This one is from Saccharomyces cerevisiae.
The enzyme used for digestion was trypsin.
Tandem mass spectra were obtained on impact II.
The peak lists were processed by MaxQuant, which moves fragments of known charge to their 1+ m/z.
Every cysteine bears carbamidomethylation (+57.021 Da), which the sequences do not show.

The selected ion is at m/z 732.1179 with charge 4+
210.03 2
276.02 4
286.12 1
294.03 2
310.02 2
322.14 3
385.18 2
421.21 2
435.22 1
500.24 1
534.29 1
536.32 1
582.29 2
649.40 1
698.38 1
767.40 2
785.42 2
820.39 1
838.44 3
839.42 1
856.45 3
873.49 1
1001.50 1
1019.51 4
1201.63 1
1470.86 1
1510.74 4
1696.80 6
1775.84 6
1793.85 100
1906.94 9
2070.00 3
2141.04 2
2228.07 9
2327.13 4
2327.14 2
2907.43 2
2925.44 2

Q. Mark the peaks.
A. 536.32 y4+; 649.40 y5+; 873.49 y7+; 1201.63 y10+; 1510.74 y13+; 820.39 y14++; 1696.80 y15+; 1793.85 y16+; 1906.94 y17+; 2070.00 y18+; 2141.04 y19+; 2228.07 y20+; 2327.14 y21+; 500.24 b5+; 698.38 b7+; 785.42 b8+; 856.45 b9+; 1019.51 b10+; 1775.84 y16-H2O+; 582.29 b6-NH3+; 767.40 b8-H2O+; 838.44 b9-H2O+; 839.42 b9-NH3+; 1001.50 b10-H2O+; 2925.44 precursor+; 286.12 int(NGN); 322.14 int(SAY); 385.18 int(NGNV); 421.21 int(VSAY); 435.22 int(SAYI)

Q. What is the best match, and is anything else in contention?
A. LTNGNVVSAYIPGEGHDAQEHSIVYVR
Chance of being right: 0.99

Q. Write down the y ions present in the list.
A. y4, y5, y7, y10, y13, y14, y15, y16, y17, y18, y19, y20 and y21.

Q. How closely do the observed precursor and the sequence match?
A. The deviation from the calculated m/z of 732.1177 is +0.3 ppm.

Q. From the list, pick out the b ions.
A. b5, b7, b8, b9 and b10.